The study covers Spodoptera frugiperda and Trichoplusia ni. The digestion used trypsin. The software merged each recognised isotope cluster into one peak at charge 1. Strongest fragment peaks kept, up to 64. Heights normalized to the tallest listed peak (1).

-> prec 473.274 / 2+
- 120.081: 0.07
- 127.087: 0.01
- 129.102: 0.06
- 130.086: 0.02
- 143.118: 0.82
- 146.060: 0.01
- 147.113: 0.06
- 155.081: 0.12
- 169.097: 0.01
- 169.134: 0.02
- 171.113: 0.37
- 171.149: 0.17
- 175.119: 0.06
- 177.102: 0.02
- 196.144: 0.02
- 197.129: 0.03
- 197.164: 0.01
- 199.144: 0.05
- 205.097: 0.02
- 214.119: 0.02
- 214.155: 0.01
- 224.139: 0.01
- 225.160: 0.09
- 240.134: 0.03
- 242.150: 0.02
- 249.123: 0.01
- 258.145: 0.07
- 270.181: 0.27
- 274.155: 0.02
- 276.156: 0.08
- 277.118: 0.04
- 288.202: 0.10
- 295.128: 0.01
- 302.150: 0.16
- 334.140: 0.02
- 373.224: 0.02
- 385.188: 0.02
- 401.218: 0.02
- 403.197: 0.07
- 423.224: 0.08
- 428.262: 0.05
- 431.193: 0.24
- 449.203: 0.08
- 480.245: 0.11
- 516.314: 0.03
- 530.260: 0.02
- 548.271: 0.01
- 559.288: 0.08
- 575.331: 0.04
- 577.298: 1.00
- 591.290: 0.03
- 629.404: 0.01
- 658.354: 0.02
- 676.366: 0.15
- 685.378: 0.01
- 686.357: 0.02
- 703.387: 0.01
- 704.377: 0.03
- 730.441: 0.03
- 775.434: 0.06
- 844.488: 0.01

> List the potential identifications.
GIVVPGFEK
Estimated confidence: secure, 99%
Could also be: none

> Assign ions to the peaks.
147.113 = y1; 276.156 = y2; 423.224 = y3; 480.245 = y4; 577.298 = y5; 676.366 = y6; 775.434 = y7; 171.113 = b2; 270.181 = b3; 129.102 = y1-H2O; 130.086 = y1-NH3; 258.145 = y2-H2O; 559.288 = y5-H2O; 658.354 = y6-H2O; 143.118 = a2; 127.087 = int PG-CO; 155.081 = int PG; 169.134 = int VP-CO; 171.149 = int VV-CO; 177.102 = int GF-CO; 197.129 = int VP; 199.144 = int VV; 205.097 = int GF; 249.123 = int FE-CO; 277.118 = int FE; 302.150 = int PGF; 334.140 = int GFE; 401.218 = int VPGF; 431.193 = int PGFE; 120.081 = immonium F

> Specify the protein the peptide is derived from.
Probable methylmalonate-semialdehyde/malonate-semialdehyde dehydrogenase [acylating], mitochondrial (LOC118267546, A0A9R0DNF1, Spodoptera frugiperda), residues 352 to 360.